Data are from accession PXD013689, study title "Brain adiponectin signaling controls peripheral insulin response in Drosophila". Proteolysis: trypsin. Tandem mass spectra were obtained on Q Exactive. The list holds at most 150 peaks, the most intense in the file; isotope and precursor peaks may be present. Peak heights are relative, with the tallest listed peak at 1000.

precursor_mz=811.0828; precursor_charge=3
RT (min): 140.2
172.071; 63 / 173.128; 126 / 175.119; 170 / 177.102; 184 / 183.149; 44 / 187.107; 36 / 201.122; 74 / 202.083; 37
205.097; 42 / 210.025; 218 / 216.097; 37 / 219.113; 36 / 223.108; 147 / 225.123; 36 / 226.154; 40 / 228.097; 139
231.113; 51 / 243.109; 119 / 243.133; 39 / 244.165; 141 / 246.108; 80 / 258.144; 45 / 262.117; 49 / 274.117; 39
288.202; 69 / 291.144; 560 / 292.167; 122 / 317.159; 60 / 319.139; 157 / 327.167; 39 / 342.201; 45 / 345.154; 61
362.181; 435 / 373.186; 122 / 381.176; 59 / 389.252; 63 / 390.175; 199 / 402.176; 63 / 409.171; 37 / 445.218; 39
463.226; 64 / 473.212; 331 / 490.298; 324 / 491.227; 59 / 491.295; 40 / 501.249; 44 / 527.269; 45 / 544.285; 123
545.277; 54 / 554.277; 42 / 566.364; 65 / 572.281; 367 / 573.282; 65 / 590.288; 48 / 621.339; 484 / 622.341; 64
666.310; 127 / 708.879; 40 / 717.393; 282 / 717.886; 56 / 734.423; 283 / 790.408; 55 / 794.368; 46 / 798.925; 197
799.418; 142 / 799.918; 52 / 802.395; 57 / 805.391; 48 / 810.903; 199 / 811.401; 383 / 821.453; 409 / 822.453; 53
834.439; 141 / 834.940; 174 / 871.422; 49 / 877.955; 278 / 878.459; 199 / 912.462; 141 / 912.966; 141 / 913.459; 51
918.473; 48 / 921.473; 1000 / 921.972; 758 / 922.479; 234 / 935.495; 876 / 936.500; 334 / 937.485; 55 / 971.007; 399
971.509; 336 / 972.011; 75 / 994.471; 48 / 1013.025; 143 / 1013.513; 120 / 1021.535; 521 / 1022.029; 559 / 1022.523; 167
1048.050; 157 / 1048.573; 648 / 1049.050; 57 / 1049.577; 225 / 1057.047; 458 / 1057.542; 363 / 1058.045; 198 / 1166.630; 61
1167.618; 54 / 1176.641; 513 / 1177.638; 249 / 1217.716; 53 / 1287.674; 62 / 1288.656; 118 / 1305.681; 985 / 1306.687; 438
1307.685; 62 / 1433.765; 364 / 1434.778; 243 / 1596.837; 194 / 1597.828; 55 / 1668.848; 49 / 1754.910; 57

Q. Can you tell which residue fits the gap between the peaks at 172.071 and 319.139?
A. The step is 147.068; phenylalanine (F) has residue mass 147.068 and matches it.

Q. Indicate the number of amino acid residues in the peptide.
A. It has 23 residues.

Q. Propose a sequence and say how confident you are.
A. GGGFATVSSAYKEQLNSLMTTLR
ID confidence: 99%

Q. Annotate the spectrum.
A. 921.473 is y16++ | 1305.681 is y11+ | 935.495 is y8+ | 921.972 is y16++ isotope | 1048.573 is y9+ | 291.144 is a4+ | 1022.029 is y18++ isotope | 1021.535 is y18++ | 1176.641 is y10+ | 621.339 is y5+ | 1057.047 is y19++ | 1306.687 is y11+ isotope | 362.181 is a5+ | 821.453 is y7+ | 971.007 is y17++ | 572.281 is b7-H2O+ | 1433.765 is y12+ | 1057.542 is y19++ isotope | 971.509 is y17++ isotope | 936.500 is y8+ isotope | 473.212 is b6-H2O+ | 490.298 is y4+ | 734.423 is y6+ | 717.393 is y12++ | 877.955 is y15++ | 1177.638 is y10+ isotope | 1434.778 is y12+ isotope | 922.479 is y16++ 2nd isotope | 1049.577 is y9+ isotope | 390.175 is b5+ | 878.459 is y15++ isotope | 1058.045 is y19++ 2nd isotope | 798.925 is y13++ | 1596.837 is y13+ | 177.102 is int GF-CO | 834.940 is y14++ isotope | 175.119 is y1+ | 1022.523 is y18++ 2nd isotope | 319.139 is b4+ | 1048.050 is y19-H2O++ | 1013.025 is y18-NH3++ | 834.439 is y14++ | 912.966 is y16-H2O++ isotope | 912.462 is y16-H2O++ | 228.097 is int SSA-H2O | 173.128 is int TV-CO | 292.167 is int YK | 1288.656 is y11-NH3+ | 246.108 is int SSA | 972.011 is y17++ 2nd isotope | 201.122 is int TV | 288.202 is y2+ | 573.282 is b7-H2O+ isotope | 463.226 is a6+ | 622.341 is y5+ isotope | 389.252 is y3+ | 172.071 is b3+ | 1287.674 is y11-H2O+ | 1307.685 is y11+ 2nd isotope | 491.227 is b6+ | 1754.910 is y15+ | 1597.828 is y13+ isotope | 790.408 is y13-NH3++ | 822.453 is y7+ isotope | 913.459 is y16-H2O++ 2nd isotope | 262.117 is int GGF | 918.473 is y8-NH3+ | 805.391 is p-NH3+++ | 590.288 is b7+ | 258.144 is int KE | 205.097 is int GF | 708.879 is y12-NH3++ | 409.171 is int SSAY | 202.083 is int NS | 187.107 is int VS | 219.113 is int FA

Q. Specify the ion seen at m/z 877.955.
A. At m/z 877.955 the ion is y15++, which denotes the last 15 residues (SAYKEQLNSLMTTLR), charge 2+.

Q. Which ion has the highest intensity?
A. m/z: 921.473 | Ion: y16++ | Description: the last 16 residues (SSAYKEQLNSLMTTLR), charge 2+